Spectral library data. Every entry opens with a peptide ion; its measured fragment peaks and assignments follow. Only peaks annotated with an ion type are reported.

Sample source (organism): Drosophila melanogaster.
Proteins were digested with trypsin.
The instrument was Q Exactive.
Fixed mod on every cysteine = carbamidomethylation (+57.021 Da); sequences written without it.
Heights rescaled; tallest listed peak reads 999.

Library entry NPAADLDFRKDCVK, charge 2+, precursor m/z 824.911
129.102 672 y1-H2O
130.086 211 y1-NH3
147.113 297 y1
184.108 214 a2
212.102 934 b2
246.181 169 y2
266.113 640 b3-NH3
283.139 669 b3
354.176 185 b4
406.209 160 y3
469.202 160 b5
702.321 183 b12++
767.886 584 y13++
815.910 273 parent-H2O++
816.398 999 parent-NH3++
952.501 705 y7
1180.609 264 y9
1295.639 477 y10
1366.662 661 y11
1437.716 193 y12
Conf.: 0.99

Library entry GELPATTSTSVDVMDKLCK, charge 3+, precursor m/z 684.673
147.113 256 y1
159.076 423 a2
187.071 796 b2
270.145 211 PAT internal
300.155 160 b3
307.142 277 y2
420.227 160 y3
447.233 172 y7++
548.321 242 y4
584.955 361 y16+++
663.349 176 y5
691.835 163 y12++
792.884 373 y14++
794.387 446 y6
828.405 382 y15++
876.927 999 y16++
893.462 222 y7
1008.484 530 y8
1107.555 234 y9
1194.585 364 y10
1295.632 202 y11
1382.659 237 y12
Conf.: 0.99

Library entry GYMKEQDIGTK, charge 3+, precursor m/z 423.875
101.071 59 imm(Q)
102.055 52 imm(E)
104.053 178 imm(M)
129.102 992 y1-H2O
130.086 186 y1-NH3
136.076 961 imm(Y)
147.113 321 y1
193.097 999 a2
201.124 51 y4-NH3++
221.092 96 b2
248.161 55 y2
260.143 78 MK internal
305.182 203 y3
389.184 62 MKE internal
418.266 185 y4
451.236 49 y8-NH3++
459.747 200 y8++
525.271 219 y9++
533.290 72 y5
643.345 28 y6-H2O
644.324 66 y6-NH3
661.358 149 y6
772.383 60 y7-H2O
790.394 379 y7
918.492 118 y8
Conf.: 0.99